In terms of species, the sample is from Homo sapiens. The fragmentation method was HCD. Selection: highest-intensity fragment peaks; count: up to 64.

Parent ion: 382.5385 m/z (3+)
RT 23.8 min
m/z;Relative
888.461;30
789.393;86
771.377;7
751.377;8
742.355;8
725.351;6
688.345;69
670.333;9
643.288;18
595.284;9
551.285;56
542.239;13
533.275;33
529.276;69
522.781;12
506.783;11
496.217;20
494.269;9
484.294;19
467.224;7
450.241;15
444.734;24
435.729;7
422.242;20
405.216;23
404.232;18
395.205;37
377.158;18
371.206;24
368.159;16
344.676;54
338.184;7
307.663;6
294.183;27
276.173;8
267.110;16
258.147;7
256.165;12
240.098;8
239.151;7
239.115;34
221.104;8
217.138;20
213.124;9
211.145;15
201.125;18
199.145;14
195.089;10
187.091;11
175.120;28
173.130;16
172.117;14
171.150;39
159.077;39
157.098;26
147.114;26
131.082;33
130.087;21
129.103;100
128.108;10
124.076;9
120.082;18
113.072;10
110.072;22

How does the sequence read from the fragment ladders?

The neutral mass is 1144.594 Da for the 3+ precursor at m/z 382.5385.

y series | from C-terminus | start H2O + H+ (19.018):
y1 147.114: +128.096 = K
y2 294.183: +147.069 = F
y3 422.242: +128.059 = Q
y4 551.285: +129.043 = E
y5 688.345: +137.060 = H
y6 789.393: +101.048 = T
y7 888.461: +99.068 = V
How far from the last y ion to MH+? 257.14 = a gap that could be E + K, or R + T

Stepping through the b ions from the N-terminus, beginning from a proton (1.007):
b2 159.077: +158.070 = a gap that could be A + S, or G + T
b3 258.147: +99.070 = V

Combined: <158.070>VVTHEQFK. These steps give only the mass of each gap.

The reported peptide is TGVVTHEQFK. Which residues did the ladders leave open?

TG weighs 158.069, for the gap of 158.070.
Whole peptide: calculated 1144.588 Da, measured 1144.594.

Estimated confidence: near certain, 99%
Fragment ions:
  129.103 y1-H2O
  789.393 y6
  688.345 y5
  551.285 y4
  344.676 y5++
  159.077 b2
  171.150 internal VV-CO
  395.205 y6++
  239.115 internal TH
  131.082 a2
  533.275 y4-H2O
  888.461 y7
  294.183 y2
  147.114 y1
  157.098 internal GV
  444.734 y7++
  405.216 y3-NH3
  110.072 immonium H
  130.087 y1-NH3
  496.217 internal THEQ
  422.242 y3
  120.082 immonium F
  201.125 internal VT
  404.232 y3-H2O
  267.110 internal HE
  173.130 internal VT-CO
  368.159 internal THE
  199.145 internal VV
  542.239 internal HEQF
  256.165 internal GVV
  522.781 y9++
  494.269 y8++
  670.333 y5-H2O
  276.173 y2-H2O
  221.104 internal TH-H2O
  771.377 y6-H2O
  258.147 b3
  435.729 y7-H2O++
  338.184 internal VTH
  467.224 internal VTHE